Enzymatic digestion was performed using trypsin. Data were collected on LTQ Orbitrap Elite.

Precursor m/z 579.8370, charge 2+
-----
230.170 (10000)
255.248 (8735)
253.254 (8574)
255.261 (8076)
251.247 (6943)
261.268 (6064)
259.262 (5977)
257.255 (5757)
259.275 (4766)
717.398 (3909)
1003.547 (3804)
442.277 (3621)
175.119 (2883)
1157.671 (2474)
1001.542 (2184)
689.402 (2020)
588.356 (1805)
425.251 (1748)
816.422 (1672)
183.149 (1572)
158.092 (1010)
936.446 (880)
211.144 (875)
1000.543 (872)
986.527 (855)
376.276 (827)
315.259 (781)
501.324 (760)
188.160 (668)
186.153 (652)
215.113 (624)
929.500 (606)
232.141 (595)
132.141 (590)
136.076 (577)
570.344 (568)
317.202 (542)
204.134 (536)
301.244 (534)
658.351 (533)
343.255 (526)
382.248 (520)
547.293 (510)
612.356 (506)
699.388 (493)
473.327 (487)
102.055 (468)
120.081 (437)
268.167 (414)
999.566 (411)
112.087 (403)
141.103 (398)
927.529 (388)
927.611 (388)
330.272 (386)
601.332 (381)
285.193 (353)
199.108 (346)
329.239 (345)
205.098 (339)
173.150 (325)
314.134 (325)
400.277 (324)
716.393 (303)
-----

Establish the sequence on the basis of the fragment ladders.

The 2+ precursor ion, m/z 579.8370, has neutral mass 1157.659 Da.

y-ion ladder, read starting at the C-terminus, from H2O plus a proton (19.018):
y1 175.119: +156.101 = R
y2 232.141: +57.022 = G
y4 442.277: +210.136 = a gap, perhaps L/I + P
y6 658.351: +216.074 = a gap, perhaps D + T, or E + S
y8 816.422: +158.071 = a gap, perhaps A + S, or G + T
Last y ion to whole peptide (MH+): 342.24 = L/I with the terminal +229.16

b ladder, starting at 1.007 for a proton, read from the N-terminus:
b1 343.255: +342.248 = L/I with the terminal +229.16
b2 400.277: +57.022 = G
b3 501.324: +101.047 = T
b4 588.356: +87.032 = S
b5 717.398: +129.042 = E
b7 927.529: +210.131 = a gap, perhaps L/I + P
MH+ - H2O - last b ion: 213.13 = a gap, perhaps G + R, or N + V

So far the sequence reads (+229.16)-LGTSE[gap 210.131]GR, with masses in place of the unread parts. Read L as L or I.

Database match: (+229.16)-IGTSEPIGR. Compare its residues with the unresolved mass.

210.131 = PI (calculated 210.137)
Calculated mass 1157.661 Da; observed 1157.659 Da.

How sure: 0.99
Assignments: 230.170 [intact tag] | 717.398 [b5] | 442.277 [y4] | 175.119 [y1] | 689.402 [a5] | 588.356 [b4] | 425.251 [y4-NH3] | 816.422 [y8] | 158.092 [y1-NH3] | 315.259 [a1] | 501.324 [b3] | 215.113 [y2-NH3] | 232.141 [y2] | 570.344 [b4-H2O] | 658.351 [y6] | 343.255 [b1] | 699.388 [b5-H2O] | 473.327 [a3] | 102.055 [immonium E] | 112.087 [immonium R-NH3] | 927.529 [b7] | 400.277 [b2]